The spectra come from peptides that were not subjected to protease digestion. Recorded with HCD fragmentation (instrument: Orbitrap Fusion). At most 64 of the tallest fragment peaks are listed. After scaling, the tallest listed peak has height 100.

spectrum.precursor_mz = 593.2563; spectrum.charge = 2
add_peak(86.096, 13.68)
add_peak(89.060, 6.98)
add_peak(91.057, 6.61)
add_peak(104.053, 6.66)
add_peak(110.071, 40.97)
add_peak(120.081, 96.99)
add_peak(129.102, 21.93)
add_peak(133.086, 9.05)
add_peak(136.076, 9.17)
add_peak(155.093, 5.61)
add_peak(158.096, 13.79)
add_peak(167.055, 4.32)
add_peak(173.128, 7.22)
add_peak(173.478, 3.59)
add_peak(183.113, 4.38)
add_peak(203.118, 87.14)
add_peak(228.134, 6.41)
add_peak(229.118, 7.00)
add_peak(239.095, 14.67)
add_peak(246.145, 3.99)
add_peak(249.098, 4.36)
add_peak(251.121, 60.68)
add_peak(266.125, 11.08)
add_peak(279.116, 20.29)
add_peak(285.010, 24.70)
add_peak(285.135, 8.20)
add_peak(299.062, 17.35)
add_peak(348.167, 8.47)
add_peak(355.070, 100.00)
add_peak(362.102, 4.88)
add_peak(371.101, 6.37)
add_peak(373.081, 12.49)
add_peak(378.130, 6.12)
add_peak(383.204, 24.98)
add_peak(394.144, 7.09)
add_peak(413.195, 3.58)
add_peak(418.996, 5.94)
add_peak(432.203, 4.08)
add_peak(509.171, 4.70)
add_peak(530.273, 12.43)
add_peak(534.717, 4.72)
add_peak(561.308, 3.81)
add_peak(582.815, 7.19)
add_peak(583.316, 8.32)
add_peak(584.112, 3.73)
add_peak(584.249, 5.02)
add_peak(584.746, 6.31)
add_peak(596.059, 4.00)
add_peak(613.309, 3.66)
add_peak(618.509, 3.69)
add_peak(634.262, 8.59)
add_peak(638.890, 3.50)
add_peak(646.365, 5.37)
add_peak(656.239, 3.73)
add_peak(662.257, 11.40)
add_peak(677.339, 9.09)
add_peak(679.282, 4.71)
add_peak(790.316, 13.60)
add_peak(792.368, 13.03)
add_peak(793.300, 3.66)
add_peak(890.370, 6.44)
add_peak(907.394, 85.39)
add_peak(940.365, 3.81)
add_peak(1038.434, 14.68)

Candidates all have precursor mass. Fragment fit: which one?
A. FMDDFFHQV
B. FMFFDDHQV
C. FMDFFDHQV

FMDDFFHQV, candidate A.

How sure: 99%
Fragment annotation:
  246.15 y2
  383.20 y3
  530.27 y4
  677.34 y5
  792.37 y6
  907.39 y7
  1038.43 y8
  279.12 b2
  394.14 b3
  509.17 b4
  656.24 b5
  940.37 b7
  534.72 b8++
  228.13 y2-H2O
  229.12 y2-NH3
  890.37 y7-NH3
  251.12 a2
  584.25 precursor-H2O++
  584.75 precursor-NH3++
  266.13 int HQ
  285.14 int FH
  362.10 int MDD
  378.13 int DDF
  413.20 int FHQ
  432.20 int FFH
  104.05 M immonium
  110.07 H immonium
  120.08 F immonium